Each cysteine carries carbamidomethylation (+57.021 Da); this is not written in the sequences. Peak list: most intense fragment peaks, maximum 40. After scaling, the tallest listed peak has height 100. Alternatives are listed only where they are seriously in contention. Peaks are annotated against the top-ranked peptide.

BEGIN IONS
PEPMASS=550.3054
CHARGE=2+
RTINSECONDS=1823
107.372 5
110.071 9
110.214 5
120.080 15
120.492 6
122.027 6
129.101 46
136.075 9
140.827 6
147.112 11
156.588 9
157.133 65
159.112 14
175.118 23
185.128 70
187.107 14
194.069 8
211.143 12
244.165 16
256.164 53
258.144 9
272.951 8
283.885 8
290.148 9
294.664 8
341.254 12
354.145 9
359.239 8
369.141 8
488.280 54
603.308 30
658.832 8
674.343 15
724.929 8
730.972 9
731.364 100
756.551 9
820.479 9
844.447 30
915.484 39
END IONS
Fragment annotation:
y_1 +R 175.12
y_3 +AI 359.24
y_4 +E 488.28
y_5 +N[Deamidated] 603.31
y_6 +A 674.34
y_7 +G 731.36
y_8 +I 844.45
y_9 +A 915.48
b_2 +AL 185.13
b_3 +A 256.16
a_2 157.13
Peptide call: ALAIGAN[Deamidated]EAIR
ID confidence: 0.99
Modified residues: deamidation on N7 | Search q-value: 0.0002 | Source protein: Electron transfer flavoprotein subunit beta (Fjoh_1474, A5FJW1) | Species: Flavobacterium johnsoniae | Neutral mass: 1098.596 Da

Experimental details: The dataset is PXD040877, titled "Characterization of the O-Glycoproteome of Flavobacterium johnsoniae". This sample is of Flavobacterium johnsoniae UW101 origin. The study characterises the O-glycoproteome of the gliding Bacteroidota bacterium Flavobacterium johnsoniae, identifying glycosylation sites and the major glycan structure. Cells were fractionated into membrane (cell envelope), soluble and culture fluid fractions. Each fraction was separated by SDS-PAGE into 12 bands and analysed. The sample: strain: UW101; material: soluble fraction; extract: SDS-PAGE gel bands, trypsin digest. Proteins were cut into peptides with trypsin. The measurements were made on Orbitrap Fusion Lumos.